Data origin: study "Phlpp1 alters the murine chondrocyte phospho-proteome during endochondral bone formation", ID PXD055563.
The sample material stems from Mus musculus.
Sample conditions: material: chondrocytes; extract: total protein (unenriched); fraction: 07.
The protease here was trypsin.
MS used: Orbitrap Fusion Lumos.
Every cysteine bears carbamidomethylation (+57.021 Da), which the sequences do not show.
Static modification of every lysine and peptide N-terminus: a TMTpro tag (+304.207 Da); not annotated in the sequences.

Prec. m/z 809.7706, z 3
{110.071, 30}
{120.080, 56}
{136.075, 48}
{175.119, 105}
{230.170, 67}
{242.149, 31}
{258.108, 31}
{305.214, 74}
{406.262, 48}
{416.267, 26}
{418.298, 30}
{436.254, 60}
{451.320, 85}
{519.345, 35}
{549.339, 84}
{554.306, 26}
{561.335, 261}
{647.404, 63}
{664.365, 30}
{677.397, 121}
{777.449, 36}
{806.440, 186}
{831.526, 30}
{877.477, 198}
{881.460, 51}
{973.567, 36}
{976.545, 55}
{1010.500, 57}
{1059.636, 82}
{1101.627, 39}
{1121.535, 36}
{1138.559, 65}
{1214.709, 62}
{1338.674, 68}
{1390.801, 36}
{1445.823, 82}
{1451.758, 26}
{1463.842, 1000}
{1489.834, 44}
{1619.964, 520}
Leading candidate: MLQEAVLSIQEAQQELHR [99%]
Calculated monoisotopic mass: 2426.2912 Da
Error: -0.5 ppm
Bond coverage: 12 of 17
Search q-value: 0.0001
Order not fixed by the main ion series: S8-I9, A12-Q14, E15-H17
Identified fragments: 175.119 is y1, 554.306 is y4, 881.460 is y7, 1010.500 is y8, 1138.559 is y9, 1338.674 is y11, 1451.758 is y12, 436.254 is b1, 549.339 is b2, 677.397 is b3, 806.440 is b4, 877.477 is b5, 976.545 is b6, 1121.535 is y9-NH3, 110.071 is imm(H), 305.214 is whole tag
Looks chimeric with: TLQLALDLVSSR, charge 2, m/z 810.49; its peaks: 519.345 is b2, 561.335 is y5, 647.404 is b3, 831.526 is b5, 973.567 is y9, 1059.636 is b7, 1101.627 is y10, 1214.709 is y11